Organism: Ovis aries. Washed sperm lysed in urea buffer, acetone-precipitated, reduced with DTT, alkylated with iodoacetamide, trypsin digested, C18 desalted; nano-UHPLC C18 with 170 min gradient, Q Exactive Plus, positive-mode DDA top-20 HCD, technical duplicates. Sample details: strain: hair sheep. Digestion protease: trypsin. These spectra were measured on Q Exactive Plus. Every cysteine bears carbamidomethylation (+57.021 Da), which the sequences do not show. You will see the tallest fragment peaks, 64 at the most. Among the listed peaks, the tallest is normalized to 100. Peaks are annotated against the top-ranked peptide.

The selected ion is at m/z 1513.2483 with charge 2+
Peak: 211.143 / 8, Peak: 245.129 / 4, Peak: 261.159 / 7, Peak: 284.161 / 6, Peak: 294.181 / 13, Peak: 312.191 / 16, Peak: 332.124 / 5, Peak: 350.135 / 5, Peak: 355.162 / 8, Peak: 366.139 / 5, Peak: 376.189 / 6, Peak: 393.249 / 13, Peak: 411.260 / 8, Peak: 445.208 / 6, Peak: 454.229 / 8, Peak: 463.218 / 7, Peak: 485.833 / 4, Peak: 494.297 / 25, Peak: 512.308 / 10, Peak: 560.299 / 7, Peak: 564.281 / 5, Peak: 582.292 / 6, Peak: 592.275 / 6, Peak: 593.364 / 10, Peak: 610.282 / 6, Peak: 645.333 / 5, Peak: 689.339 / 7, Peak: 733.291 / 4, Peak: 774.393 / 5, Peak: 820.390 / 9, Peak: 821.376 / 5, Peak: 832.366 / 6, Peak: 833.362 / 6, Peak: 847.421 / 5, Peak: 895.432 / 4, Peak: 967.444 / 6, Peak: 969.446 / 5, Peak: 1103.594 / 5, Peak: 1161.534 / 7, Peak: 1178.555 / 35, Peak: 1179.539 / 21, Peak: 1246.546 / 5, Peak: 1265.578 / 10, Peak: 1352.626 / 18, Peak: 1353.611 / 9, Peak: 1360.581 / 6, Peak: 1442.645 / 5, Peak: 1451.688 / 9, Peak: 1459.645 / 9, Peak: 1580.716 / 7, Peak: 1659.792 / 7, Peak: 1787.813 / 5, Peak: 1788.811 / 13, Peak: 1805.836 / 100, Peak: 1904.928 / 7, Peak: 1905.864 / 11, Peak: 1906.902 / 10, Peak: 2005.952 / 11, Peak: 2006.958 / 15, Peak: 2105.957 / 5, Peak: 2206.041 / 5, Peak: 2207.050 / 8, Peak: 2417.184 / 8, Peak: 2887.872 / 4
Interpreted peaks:
y(5)+ 560.299
y(6)+ +E 689.339
y(7)+ +M 820.390
y(8)+ +F 967.444
y(10)+ +PN 1178.555
y(11)+ +S 1265.578
y(12)+ +S 1352.626
y(13)+ +V 1451.688
y(14)+ +E 1580.716
y(16)+ +PQ 1805.836
y(17)+ +V 1904.928
y(18)+ +T 2005.952
y(20)+ +TV 2206.041
b(2)+ +LF 261.159
b(3)+ +N(deam) 376.189
b(4)+ +S 463.218
b(5)+ +F 610.282
y(10)-NH3+ 1161.534
y(16)-H2O+ 1787.813
y(16)-NH3+ 1788.811
b(4)-H2O+ 445.208
b(5)-H2O+ 592.275
b(10)-H2O+ 1103.594
a(5)+ 582.292
internal PI 211.143
internal FP 245.129
internal PIT-H2O 294.181
internal PIT 312.191
internal FN(deam)S-H2O 332.124
internal FN(deam)S 350.135
internal PQE 355.162
internal PITV 411.260
internal VPQE 454.229
internal PITVT 512.308
y(18)+ 13C 2006.958
y(20)+ 13C 2207.050
Suggested sequence: LFN(deam)SFPITVTVPQEVSSPNFMENVAEK (0.98)
Modifications: deamidation on N3; Monoisotopic mass: 3024.4790 Da; Precursor mass error: +1.0 ppm; Share of listed intensity explained: 66%; Backbone bonds with an ion: 17 of 26; Residues whose order the peaks leave open: L1-F2, P6-I7, T8-V9, P12-Q13, P18-N19, N23-K27